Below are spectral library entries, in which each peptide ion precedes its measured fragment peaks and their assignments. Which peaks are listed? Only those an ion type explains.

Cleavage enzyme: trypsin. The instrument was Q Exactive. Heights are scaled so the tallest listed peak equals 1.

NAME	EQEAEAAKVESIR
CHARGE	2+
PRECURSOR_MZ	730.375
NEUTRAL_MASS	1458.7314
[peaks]
175.119=0.294 = y1
240.097=0.575 = b2-H2O
258.108=0.045 = b2
369.139=0.271 = b3-H2O
375.234=0.088 = y3
440.176=0.104 = b4-H2O
504.277=0.086 = y4
537.300=0.045 = y10++
601.819=0.048 = y11++
603.345=0.309 = y5
721.366=0.939 = prec-H2O++
721.867=1.000 = prec-H2O++ iso1
802.475=0.360 = y7
873.512=0.553 = y8
1002.556=0.360 = y9
1073.592=0.341 = y10
1202.633=0.319 = y11
Est. probability: 0.99

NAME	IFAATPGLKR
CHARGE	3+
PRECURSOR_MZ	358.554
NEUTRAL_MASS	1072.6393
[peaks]
143.081=0.052 = internal AA
175.118=0.303 = y1
191.117=0.178 = internal FA-CO
219.112=0.228 = internal FA
233.164=0.340 = a2
244.128=0.059 = internal AAT
285.688=0.527 = y5++
290.148=0.062 = internal FAA
327.206=0.081 = y6-H2O++
336.211=0.173 = y6++
398.243=0.092 = y8-H2O++
407.249=0.057 = y8++
473.317=0.115 = y4
570.369=1.000 = y5
671.415=0.149 = y6
742.454=0.274 = y7
Est. probability: 0.99

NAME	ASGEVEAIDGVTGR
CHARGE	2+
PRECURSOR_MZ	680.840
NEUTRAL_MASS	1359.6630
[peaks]
159.075=0.039 = b2
175.118=0.288 = y1
187.070=0.165 = internal GE
201.122=0.127 = internal VT
229.117=0.127 = internal EV
274.101=0.161 = internal SGE
286.137=0.039 = internal GEV
345.138=0.329 = b4
489.275=0.626 = y5
604.301=1.000 = y6
717.385=0.584 = y7
788.421=0.568 = y8
917.462=0.832 = y9
1016.530=0.269 = y10
Est. probability: 0.99

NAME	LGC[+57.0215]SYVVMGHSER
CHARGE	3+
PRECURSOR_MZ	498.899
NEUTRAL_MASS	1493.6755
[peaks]
143.117=0.032 = a2
171.112=0.277 = b2
175.118=0.247 = y1
218.058=0.033 = internal GC[+57.0215]
223.106=0.202 = internal SY-CO
235.143=0.066 = internal YV-CO
251.101=0.273 = internal SY
263.137=0.065 = internal YV
350.169=0.192 = internal SYV
358.657=0.068 = y6++
391.191=0.184 = y3
393.121=0.031 = internal C[+57.0215]SY-H2O
408.192=0.153 = y7++
411.131=0.115 = internal C[+57.0215]SY
457.725=0.135 = y8++
528.249=0.076 = y4
539.259=0.035 = y9++
585.271=0.686 = y5
691.298=0.035 = y12++
716.310=1.000 = y6
815.377=0.993 = y7
914.446=0.495 = y8
1077.506=0.123 = y9
1164.540=0.162 = y10
Est. probability: 0.99

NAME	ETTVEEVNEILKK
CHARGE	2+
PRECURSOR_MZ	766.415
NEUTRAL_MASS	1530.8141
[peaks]
147.112=0.086 = y1
173.128=0.156 = internal TV-CO
201.122=0.045 = internal TV
213.086=0.211 = b2-H2O
231.096=0.045 = b2
275.206=0.092 = y2
314.133=0.609 = b3-H2O
332.144=0.043 = b3
388.289=0.162 = y3
413.201=0.256 = b4-H2O
651.367=0.272 = y11++
744.457=0.183 = y6
757.404=0.259 = prec-H2O++
757.909=0.310 = prec-H2O++ iso1
843.524=0.348 = y7
972.570=0.430 = y8
1083.598=0.086 = y9-H2O
1101.610=1.000 = y9
1200.679=0.216 = y10
1301.732=0.086 = y11
1302.732=0.087 = y11 iso1
Est. probability: 0.99

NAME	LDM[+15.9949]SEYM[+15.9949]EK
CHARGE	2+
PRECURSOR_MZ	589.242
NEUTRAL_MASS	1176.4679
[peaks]
147.112=0.374 = y1
201.122=0.350 = a2
229.117=0.410 = b2
263.068=0.229 = internal DM[+15.9949]
376.152=0.098 = b3
423.188=0.191 = y3
522.253=0.102 = y4-CH4SO
532.697=0.042 = y8++
586.252=0.433 = y4
715.296=0.118 = y5
738.325=0.364 = y6-CH4SO
802.326=1.000 = y6
885.359=0.285 = y7-CH4SO
949.364=0.276 = y7
1000.390=0.598 = y8-CH4SO
1064.387=0.718 = y8
Est. probability: 0.99